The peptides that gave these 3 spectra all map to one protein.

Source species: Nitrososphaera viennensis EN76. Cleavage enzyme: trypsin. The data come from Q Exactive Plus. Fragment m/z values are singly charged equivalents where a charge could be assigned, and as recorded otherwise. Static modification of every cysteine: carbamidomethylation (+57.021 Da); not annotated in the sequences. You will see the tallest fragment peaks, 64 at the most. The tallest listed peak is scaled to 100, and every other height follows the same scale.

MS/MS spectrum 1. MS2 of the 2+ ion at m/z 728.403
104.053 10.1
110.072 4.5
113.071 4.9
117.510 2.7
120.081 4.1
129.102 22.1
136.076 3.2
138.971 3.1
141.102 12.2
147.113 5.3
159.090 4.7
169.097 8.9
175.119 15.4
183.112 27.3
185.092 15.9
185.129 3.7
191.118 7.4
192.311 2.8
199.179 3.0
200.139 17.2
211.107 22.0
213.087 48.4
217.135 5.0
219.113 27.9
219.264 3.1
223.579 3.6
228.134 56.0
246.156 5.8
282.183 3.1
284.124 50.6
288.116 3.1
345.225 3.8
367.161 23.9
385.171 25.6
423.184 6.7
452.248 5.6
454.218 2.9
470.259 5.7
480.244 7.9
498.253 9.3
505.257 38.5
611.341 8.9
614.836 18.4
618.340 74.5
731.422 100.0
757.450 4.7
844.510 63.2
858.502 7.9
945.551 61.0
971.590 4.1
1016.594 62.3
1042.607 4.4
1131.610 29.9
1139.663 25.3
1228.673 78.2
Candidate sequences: {"LNPDATLLLCVAR": "99%"}
Ion assignments: 175.119 = y1+, 185.092 = internal-PD-CO, 200.139 = a2+, 211.107 = b2-NH3+, 213.087 = internal-PD, 228.134 = b2+, 246.156 = y2+, 284.124 = internal-PDA, 345.225 = y3+, 385.171 = internal-PDAT, 423.184 = b4-NH3+, 498.253 = internal-PDATL, 505.257 = y4+, 611.341 = internal-PDATLL, 614.836 = y11++, 618.340 = y5+, 731.422 = y6+, 844.510 = y7+, 945.551 = y8+, 1016.594 = y9+, 1131.610 = y10+, 1228.673 = y11+

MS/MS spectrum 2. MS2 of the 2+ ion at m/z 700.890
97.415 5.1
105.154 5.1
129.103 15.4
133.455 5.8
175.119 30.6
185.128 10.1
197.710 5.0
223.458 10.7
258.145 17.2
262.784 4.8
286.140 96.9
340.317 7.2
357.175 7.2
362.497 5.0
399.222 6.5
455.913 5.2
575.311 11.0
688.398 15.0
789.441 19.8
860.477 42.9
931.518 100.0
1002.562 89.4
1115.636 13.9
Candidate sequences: {"DGLLAAATIATLDR": "99%"}
Ion assignments: 175.119 = y1+, 185.128 = internal-LA, 258.145 = a3+, 286.140 = b3+, 399.222 = b4+, 575.311 = y5+, 688.398 = y6+, 789.441 = y7+, 860.477 = y8+, 931.518 = y9+, 1002.562 = y10+, 1115.636 = y11+

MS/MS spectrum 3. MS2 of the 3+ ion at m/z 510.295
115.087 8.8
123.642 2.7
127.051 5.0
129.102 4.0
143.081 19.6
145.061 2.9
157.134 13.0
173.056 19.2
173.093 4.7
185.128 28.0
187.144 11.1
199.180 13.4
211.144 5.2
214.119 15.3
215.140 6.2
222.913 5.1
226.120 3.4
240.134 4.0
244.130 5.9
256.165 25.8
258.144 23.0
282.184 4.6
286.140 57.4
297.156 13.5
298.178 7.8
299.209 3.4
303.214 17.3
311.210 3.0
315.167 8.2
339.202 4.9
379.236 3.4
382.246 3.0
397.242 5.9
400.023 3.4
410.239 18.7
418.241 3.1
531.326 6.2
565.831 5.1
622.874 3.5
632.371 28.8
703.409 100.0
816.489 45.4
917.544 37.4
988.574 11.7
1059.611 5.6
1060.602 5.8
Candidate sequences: {"DGLLAAATIATLDRK": "99%"}
Ion assignments: 115.087 = internal-AA-CO, 129.102 = y1-H2O+, 143.081 = internal-AA, 145.061 = a2+, 157.134 = internal-LA-CO, 173.056 = b2+, 173.093 = internal-AT, 185.128 = internal-LA, 187.144 = internal-TI-CO, 214.119 = internal-AAA, 215.140 = internal-TI, 226.120 = internal-AAT-H2O, 244.130 = internal-AAT, 256.165 = internal-LAA, 258.144 = a3+, 286.140 = b3+, 303.214 = y2+, 315.167 = internal-AAAT, 418.241 = y3+, 531.326 = y4+, 565.831 = y11++, 632.371 = y5+, 703.409 = y6+, 816.489 = y7+, 917.544 = y8+, 988.574 = y9+, 1059.611 = y10+

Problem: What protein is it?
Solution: Alpha-D-phosphohexomutase (NVIE_015310, A0A060HRE7).

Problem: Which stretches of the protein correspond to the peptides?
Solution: LNPDATLLLCVAR (242-254), DGLLAAATIATLDR (324-337), DGLLAAATIATLDRK (324-338).

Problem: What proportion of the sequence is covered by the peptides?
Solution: Of 441 residues, they cover 28 (6%).